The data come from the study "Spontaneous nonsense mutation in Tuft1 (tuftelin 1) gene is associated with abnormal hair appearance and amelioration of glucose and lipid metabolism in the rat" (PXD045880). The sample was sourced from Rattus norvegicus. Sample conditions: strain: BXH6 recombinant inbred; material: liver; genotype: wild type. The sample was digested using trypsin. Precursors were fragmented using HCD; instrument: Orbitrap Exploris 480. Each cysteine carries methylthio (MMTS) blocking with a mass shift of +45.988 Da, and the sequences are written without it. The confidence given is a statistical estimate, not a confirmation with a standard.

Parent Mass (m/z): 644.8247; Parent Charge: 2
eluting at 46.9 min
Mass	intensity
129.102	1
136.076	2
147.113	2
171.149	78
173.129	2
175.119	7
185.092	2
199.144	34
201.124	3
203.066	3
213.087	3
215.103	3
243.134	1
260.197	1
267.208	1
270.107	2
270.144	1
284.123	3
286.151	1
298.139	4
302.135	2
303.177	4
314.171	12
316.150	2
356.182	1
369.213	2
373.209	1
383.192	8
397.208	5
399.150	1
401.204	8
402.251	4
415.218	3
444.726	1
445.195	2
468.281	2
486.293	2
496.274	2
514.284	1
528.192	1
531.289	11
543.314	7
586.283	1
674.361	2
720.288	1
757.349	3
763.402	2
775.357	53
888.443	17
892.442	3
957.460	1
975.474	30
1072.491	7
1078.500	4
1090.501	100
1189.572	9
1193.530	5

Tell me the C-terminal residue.
It is arginine (R).

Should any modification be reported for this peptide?
The answer is no.

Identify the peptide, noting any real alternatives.
1) VVDSIEDEVQR: 99%

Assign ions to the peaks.
y1+ = 175.119; y2+ = 303.177; y4+ = 531.289; y6+ = 775.357; y7+ = 888.443; y7++ = 444.726; y8+ = 975.474; y9+ = 1090.501; y10+ = 1189.572; b2+ = 199.144; b3+ = 314.171; b4+ = 401.204; b5+ = 514.284; y2-NH3+ = 286.151; y6-H2O+ = 757.349; y8-H2O+ = 957.460; y9-H2O+ = 1072.491; y10-H2O++ = 586.283; b4-H2O+ = 383.192; b5-H2O+ = 496.274; a2+ = 171.149; a4+ = 373.209; a5+ = 486.293; SI-CO internal = 173.129; SI internal = 201.124; DS internal = 203.066; VD internal = 215.103; IE internal = 243.134; VDS-H2O internal = 284.123; DSI-H2O internal = 298.139; VDS internal = 302.135; DSI internal = 316.150; VDSI internal = 415.218; DSIE internal = 445.195

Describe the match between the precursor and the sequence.
The calculated m/z comes out at 644.8226, for an error of +3.2 ppm.

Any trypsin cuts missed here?
Missed cleavages: none.